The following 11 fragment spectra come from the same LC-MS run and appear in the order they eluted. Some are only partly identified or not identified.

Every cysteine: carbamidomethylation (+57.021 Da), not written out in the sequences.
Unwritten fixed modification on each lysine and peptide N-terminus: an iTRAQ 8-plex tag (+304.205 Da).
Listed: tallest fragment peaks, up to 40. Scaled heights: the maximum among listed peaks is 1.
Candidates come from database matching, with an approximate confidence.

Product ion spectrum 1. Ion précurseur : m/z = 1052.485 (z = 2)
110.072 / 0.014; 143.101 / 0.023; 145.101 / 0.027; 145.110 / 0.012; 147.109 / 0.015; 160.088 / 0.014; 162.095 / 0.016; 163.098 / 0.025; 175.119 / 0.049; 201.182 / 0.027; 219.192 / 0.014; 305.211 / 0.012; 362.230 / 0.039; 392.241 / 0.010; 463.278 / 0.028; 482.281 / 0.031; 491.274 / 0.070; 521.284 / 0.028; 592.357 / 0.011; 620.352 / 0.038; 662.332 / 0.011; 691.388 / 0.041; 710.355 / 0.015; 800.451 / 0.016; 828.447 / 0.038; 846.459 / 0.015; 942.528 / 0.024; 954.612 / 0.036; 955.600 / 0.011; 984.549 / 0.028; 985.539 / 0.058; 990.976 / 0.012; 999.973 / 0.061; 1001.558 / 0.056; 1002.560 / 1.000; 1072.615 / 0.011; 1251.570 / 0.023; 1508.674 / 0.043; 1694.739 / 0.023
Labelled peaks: no ion series assigned
Rank 1: unknown

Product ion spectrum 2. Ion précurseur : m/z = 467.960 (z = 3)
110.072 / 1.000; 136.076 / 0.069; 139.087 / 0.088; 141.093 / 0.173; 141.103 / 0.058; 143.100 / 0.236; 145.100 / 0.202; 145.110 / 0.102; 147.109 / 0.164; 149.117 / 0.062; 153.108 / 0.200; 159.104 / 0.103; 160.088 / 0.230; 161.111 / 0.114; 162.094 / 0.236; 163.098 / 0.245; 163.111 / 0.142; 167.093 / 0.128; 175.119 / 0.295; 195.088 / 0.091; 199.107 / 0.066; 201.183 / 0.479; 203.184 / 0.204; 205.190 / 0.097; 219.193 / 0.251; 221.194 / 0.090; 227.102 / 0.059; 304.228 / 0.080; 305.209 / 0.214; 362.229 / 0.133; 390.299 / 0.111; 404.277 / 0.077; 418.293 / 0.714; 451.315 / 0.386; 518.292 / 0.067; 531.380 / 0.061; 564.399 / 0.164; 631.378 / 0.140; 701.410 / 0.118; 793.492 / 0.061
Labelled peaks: 110.072 (imm H); 390.299 (a1); 418.293 (b1); 451.315 (y1); 564.399 (y2); 701.410 (b4)
Rank 1: LPEGHLK (confidence 0.65)

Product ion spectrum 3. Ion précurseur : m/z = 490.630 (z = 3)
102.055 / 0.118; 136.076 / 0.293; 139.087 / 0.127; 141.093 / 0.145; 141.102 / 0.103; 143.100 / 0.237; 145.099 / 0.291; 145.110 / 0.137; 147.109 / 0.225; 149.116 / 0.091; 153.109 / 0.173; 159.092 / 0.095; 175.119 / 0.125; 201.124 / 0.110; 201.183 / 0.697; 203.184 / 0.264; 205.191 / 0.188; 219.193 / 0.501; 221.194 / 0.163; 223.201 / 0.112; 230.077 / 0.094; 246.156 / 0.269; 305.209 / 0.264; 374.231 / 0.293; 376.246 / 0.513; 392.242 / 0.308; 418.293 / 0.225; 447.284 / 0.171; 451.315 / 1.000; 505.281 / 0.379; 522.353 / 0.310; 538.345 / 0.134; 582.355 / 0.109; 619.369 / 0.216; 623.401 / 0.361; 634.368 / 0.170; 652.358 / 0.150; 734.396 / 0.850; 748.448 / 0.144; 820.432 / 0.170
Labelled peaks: 305.209 (intact tag); 392.242 (b1); 451.315 (y1); 522.353 (y2); 619.369 (b3); 623.401 (y3); 734.396 (b4)
Rank 1: SLNDITAK (confidence 0.95)
Mods: only the fixed ones
Backbone bonds with an ion: 6 of 7

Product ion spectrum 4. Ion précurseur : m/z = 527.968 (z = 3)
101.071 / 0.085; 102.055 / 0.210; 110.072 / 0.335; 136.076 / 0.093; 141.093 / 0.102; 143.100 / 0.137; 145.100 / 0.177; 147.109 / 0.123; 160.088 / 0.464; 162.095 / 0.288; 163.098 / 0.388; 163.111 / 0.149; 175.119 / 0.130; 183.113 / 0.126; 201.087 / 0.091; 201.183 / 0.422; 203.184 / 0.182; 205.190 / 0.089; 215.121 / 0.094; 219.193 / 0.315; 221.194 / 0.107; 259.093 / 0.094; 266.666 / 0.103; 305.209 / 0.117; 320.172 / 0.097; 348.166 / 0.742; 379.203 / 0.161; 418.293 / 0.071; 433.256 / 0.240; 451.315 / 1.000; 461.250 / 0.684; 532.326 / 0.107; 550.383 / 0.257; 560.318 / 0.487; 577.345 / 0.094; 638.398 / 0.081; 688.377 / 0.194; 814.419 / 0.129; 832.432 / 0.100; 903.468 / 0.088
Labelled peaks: no ion series assigned
Rank 1: no reliable match

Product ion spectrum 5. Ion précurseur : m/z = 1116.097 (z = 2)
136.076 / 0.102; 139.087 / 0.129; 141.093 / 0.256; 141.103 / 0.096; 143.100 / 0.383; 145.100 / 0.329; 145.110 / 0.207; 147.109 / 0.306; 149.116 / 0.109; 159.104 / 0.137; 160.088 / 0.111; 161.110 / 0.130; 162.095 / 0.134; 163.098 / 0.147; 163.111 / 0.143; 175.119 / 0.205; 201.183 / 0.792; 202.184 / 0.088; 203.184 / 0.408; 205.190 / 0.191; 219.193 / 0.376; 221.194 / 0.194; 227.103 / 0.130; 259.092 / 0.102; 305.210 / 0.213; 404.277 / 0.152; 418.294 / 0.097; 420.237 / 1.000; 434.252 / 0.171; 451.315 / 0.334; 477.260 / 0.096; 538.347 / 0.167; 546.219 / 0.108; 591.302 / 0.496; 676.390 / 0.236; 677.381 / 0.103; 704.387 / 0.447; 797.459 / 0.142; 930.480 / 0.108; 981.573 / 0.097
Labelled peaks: no ion series assigned
Rank 1: not identified

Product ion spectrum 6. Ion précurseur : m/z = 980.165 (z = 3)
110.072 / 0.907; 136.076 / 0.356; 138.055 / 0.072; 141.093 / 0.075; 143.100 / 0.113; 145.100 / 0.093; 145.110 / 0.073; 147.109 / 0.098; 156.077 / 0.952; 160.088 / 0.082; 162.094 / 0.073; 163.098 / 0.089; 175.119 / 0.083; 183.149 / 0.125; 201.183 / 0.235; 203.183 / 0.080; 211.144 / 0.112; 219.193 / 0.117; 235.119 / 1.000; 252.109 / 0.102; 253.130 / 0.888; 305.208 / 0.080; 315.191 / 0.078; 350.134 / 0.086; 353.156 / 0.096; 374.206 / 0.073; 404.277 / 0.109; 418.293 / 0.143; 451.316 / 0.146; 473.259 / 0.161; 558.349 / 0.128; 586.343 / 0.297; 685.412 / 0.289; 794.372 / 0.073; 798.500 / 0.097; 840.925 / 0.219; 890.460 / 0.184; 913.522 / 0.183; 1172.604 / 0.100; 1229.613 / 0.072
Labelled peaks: no ion series assigned
Rank 1: unidentified

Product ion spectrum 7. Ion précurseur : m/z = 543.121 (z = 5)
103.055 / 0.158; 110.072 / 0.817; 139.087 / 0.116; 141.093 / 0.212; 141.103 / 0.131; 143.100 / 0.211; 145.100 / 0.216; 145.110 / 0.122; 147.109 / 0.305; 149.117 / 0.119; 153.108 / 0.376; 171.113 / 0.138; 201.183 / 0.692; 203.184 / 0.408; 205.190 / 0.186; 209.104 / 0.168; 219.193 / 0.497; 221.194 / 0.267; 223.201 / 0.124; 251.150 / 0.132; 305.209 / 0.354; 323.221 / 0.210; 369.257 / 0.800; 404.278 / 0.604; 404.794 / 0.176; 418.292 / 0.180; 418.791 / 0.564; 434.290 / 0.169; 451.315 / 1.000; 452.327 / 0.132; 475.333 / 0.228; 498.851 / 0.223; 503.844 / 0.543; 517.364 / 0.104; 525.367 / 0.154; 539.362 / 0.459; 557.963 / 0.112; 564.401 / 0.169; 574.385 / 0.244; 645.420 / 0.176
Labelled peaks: no ion series assigned
Rank 1: unassigned

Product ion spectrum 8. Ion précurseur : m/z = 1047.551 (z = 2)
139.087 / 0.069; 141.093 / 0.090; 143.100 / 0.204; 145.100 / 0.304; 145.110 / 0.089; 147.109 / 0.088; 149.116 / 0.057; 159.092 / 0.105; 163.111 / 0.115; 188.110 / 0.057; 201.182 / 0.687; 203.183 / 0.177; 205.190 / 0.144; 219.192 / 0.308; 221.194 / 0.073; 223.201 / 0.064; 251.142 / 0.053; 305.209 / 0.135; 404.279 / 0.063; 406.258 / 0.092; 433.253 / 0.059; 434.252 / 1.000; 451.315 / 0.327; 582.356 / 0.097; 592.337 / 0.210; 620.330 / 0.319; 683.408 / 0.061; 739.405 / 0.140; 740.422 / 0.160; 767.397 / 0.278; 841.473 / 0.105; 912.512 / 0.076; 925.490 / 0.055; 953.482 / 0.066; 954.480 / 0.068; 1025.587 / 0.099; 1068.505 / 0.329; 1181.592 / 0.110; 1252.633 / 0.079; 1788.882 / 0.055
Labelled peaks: no ion series assigned
Rank 1: not identified
Seems to contain ions of: EWFWDLATGTMK [z=2] - 451.315 (y1); 582.356 (y2); 620.330 (b2); 683.408 (y3); 841.473 (y5); 912.512 (y6); 953.482 (b4); 1068.505 (b5); 1181.592 (b6); 1252.633 (b7)

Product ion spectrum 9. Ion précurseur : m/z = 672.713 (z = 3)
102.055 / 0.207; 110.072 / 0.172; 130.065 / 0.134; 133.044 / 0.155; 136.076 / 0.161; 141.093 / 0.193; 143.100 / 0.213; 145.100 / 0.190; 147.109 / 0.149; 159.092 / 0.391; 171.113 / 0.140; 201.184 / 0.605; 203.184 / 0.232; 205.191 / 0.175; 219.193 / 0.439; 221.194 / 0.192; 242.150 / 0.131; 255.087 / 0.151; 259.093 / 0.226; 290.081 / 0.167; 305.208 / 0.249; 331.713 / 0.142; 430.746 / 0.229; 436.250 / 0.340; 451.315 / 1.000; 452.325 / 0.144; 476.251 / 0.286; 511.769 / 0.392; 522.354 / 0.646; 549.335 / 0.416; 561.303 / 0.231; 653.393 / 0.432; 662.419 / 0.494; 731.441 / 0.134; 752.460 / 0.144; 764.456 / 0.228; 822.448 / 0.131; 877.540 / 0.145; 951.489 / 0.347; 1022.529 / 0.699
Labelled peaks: 102.055 (imm E); 133.044 (imm C(cam)); 171.113 (int. AV); 242.150 (int. AVA); 290.081 (int. CE); 305.208 (intact tag); 436.250 (b1); 451.315 (y1); 522.354 (y2); 549.335 (b2); 653.393 (y3); 662.419 (b3); 752.460 (y4); 822.448 (b4); 951.489 (b5); 1022.529 (b6)
Rank 1: MLLCEAVAAVMAK picked at isotope +1 (confidence 0.90)
Mods: only the fixed ones
Backbone bonds with an ion: 10 of 12

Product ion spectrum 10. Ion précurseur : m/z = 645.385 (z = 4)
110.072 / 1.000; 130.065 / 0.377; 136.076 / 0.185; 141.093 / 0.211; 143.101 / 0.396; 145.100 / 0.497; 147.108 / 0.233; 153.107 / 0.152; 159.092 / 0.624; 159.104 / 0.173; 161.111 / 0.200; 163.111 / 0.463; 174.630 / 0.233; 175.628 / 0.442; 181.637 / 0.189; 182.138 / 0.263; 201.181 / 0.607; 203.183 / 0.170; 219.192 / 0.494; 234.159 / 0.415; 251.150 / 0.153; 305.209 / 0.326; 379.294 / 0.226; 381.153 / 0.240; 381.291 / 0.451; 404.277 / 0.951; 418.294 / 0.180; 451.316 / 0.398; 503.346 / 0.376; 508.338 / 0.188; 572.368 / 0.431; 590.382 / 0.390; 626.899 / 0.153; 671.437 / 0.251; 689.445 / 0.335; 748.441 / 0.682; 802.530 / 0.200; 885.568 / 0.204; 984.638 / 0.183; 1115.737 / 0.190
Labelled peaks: no ion series assigned
Rank 1: no reliable match

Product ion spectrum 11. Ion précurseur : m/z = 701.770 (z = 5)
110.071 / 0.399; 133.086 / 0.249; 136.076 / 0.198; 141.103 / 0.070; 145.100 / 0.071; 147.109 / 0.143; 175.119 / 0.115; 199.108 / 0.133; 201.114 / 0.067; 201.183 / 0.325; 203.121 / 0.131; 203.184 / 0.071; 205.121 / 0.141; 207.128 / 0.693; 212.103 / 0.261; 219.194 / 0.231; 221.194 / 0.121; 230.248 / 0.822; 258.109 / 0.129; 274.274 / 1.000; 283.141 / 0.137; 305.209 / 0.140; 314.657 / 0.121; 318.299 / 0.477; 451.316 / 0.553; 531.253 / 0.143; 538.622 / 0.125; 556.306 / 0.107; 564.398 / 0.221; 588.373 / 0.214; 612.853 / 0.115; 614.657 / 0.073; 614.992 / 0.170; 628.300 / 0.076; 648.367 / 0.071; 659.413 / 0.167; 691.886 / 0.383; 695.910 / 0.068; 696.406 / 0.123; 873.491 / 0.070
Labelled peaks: no ion series assigned
Rank 1: none found

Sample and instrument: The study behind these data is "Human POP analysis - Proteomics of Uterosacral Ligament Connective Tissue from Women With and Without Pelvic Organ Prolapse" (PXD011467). Origin (species): Homo sapiens. The study looks for proteins that differ in uterosacral ligament connective tissue between women with pelvic organ prolapse and control women. Tissue from four prolapse patients and four controls was labelled with iTRAQ, and the labelled samples were pooled and analysed together; candidates were checked by western blot. Protein digestion was performed with trypsin. Data were collected on Q Exactive.